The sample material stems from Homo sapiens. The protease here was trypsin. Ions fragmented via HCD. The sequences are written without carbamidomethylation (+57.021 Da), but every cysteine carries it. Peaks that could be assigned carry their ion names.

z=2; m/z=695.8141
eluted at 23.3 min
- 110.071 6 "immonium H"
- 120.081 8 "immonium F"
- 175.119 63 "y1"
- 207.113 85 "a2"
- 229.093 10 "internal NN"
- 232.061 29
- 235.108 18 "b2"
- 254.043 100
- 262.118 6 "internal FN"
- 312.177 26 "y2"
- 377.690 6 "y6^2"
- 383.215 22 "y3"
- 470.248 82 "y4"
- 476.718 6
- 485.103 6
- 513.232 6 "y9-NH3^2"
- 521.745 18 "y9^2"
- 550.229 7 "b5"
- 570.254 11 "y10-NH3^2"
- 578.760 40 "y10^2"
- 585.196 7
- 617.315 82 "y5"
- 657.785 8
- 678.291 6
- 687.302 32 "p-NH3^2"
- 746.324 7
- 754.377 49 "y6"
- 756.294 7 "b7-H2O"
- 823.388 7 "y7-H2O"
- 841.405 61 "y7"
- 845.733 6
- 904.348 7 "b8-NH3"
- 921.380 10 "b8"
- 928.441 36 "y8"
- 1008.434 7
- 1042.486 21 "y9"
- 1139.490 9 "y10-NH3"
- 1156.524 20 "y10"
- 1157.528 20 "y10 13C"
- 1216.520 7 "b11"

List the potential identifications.
SFNNSSHFSAHR [near certain]

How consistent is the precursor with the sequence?
Referenced to the computed m/z of 695.8160, the error is -2.7 ppm.

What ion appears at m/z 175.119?
Ion: y1. m/z: 175.119. Corresponds to the last residue (R), charge 1+.

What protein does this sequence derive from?
Zinc finger and SCAN domain-containing protein 29 (ZSCAN29, Q8IWY8), residues 770 to 781.